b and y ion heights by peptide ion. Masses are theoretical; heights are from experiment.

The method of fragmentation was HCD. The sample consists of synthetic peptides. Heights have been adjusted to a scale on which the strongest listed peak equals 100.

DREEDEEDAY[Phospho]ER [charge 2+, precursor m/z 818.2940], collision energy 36
* 175.119 -> 51 (y1)
* 272.135 -> 12 (b2)
* 401.178 -> 8 (b3)
* 530.221 -> 24 (b4)
* 618.228 -> 86 (y4)
* 645.247 -> 86 (b5)
* 733.255 -> 26 (y5)
* 760.780 -> 100 (y11(2+))
* 862.298 -> 21 (y6)
* 903.333 -> 31 (b7)
* 991.340 -> 32 (y7)
* 1018.360 -> 76 (b8)
* 1089.397 -> 12 (b9)
* 1106.367 -> 23 (y8)
* 1461.469 -> 9 (b11)

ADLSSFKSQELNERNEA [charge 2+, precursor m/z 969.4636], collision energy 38
* 187.071 -> 20 (b2)
* 300.155 -> 26 (b3)
* 333.140 -> 2 (y3)
* 387.187 -> 10 (b4)
* 474.219 -> 5 (b5)
* 489.242 -> 30 (y4)
* 618.284 -> 12 (y5)
* 659.323 -> 7 (y11(2+))
* 732.327 -> 22 (y6)
* 732.857 -> 2 (y12(2+))
* 776.374 -> 2 (y13(2+))
* 836.415 -> 4 (b8)
* 845.411 -> 31 (y7)
* 876.432 -> 2 (y15(2+))
* 974.454 -> 25 (y8)
* 1093.516 -> 2 (b10)
* 1102.512 -> 24 (y9)
* 1189.544 -> 100 (y10)
* 1317.639 -> 35 (y11)
* 1464.708 -> 12 (y12)
* 1551.740 -> 12 (y13)
* 1638.772 -> 7 (y14)

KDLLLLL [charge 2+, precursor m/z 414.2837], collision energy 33
* 132.102 -> 99 (y1)
* 244.129 -> 32 (b2)
* 245.186 -> 34 (y2)
* 357.213 -> 57 (b3)
* 470.297 -> 63 (b4)
* 583.381 -> 100 (b5)
* 696.465 -> 19 (b6)

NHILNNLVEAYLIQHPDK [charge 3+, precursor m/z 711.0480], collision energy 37
* 147.113 -> 31 (y1)
* 252.109 -> 49 (b2)
* 262.140 -> 13 (y2)
* 353.685 -> 16 (b6(2+))
* 359.193 -> 47 (y3)
* 365.193 -> 48 (b3)
* 410.227 -> 22 (b7(2+))
* 459.761 -> 10 (b8(2+))
* 478.277 -> 12 (b4)
* 496.251 -> 23 (y4)
* 524.283 -> 6 (b9(2+))
* 592.320 -> 29 (b5)
* 624.310 -> 13 (y5)
* 706.363 -> 100 (b6)
* 737.394 -> 31 (y6)
* 819.447 -> 47 (b7)
* 850.478 -> 25 (y7)
* 918.516 -> 6 (b8)
* 1013.541 -> 19 (y8)
* 1047.558 -> 5 (b9)
* 1084.579 -> 16 (y9)
* 1118.595 -> 9 (b10)
* 1213.621 -> 18 (y10)

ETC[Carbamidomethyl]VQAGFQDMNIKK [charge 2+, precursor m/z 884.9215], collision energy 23
* 147.113 -> 24 (y1)
* 275.208 -> 36 (y2)
* 388.292 -> 8 (y3)
* 391.128 -> 36 (b3)
* 490.197 -> 36 (b4)
* 502.335 -> 12 (y4)
* 618.255 -> 20 (b5)
* 633.375 -> 24 (y5)
* 689.292 -> 24 (b6)
* 689.861 -> 8 (y12(2+))
* 748.402 -> 20 (y6)
* 769.876 -> 60 (y13(2+))
* 820.400 -> 28 (y14(2+))
* 1023.529 -> 24 (y8)
* 1080.551 -> 100 (y9)
* 1136.468 -> 8 (b10)
* 1151.588 -> 88 (y10)
* 1279.646 -> 64 (y11)
* 1494.635 -> 8 (b13)

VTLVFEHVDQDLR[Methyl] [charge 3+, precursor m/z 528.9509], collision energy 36
* 189.135 -> 14 (y1)
* 201.123 -> 20 (b2)
* 302.219 -> 100 (y2)
* 314.207 -> 7 (b3)
* 417.246 -> 5 (y3)
* 448.733 -> 37 (y7(2+))
* 513.254 -> 15 (y8(2+))
* 545.304 -> 18 (y4)
* 586.788 -> 20 (y9(2+))
* 636.323 -> 12 (y10(2+))
* 660.331 -> 41 (y5)
* 692.865 -> 7 (y11(2+))
* 743.388 -> 4 (y12(2+))
* 759.400 -> 41 (y6)
* 896.458 -> 31 (y7)
* 1025.501 -> 19 (y8)
* 1172.569 -> 17 (y9)
* 1271.638 -> 4 (y10)

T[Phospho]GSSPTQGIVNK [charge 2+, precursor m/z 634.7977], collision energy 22
* 147.113 -> 10 (y1)
* 239.043 -> 10 (b2)
* 261.156 -> 34 (y2)
* 326.075 -> 22 (b3)
* 360.224 -> 41 (y3)
* 413.107 -> 10 (b4)
* 428.748 -> 10 (y8(2+))
* 472.264 -> 20 (y9(2+))
* 473.308 -> 4 (y4)
* 515.780 -> 7 (y10(2+))
* 530.330 -> 22 (y5)
* 544.291 -> 3 (y11(2+))
* 658.388 -> 10 (y6)
* 739.266 -> 4 (b7)
* 759.436 -> 4 (y7)
* 856.489 -> 100 (y8)
* 909.371 -> 11 (b9)
* 943.521 -> 78 (y9)
* 1008.440 -> 5 (b10)
* 1030.553 -> 4 (y10)
* 1087.574 -> 4 (y11)
* 1122.483 -> 3 (b11)

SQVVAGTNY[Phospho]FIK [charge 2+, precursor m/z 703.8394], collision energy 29
* 147.113 -> 4 (y1)
* 216.098 -> 100 (b2)
* 260.197 -> 1 (y2)
* 315.166 -> 66 (b3)
* 407.265 -> 3 (y3)
* 414.235 -> 12 (b4)
* 485.272 -> 4 (b5)
* 497.226 -> 1 (y8(2+))
* 546.760 -> 1 (y9(2+))
* 650.295 -> 3 (y4)
* 764.338 -> 5 (y5)
* 865.386 -> 9 (y6)
* 922.407 -> 60 (y7)
* 993.444 -> 91 (y8)
* 1092.513 -> 65 (y9)
* 1191.581 -> 35 (y10)

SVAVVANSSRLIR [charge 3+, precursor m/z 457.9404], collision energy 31
* 175.119 -> 5 (y1)
* 187.108 -> 15 (b2)
* 258.145 -> 7 (b3)
* 357.213 -> 1 (b4)
* 423.251 -> 2 (y7(2+))
* 458.770 -> 10 (y8(2+))
* 508.304 -> 31 (y9(2+))
* 557.838 -> 22 (y10(2+))
* 593.357 -> 100 (y11(2+))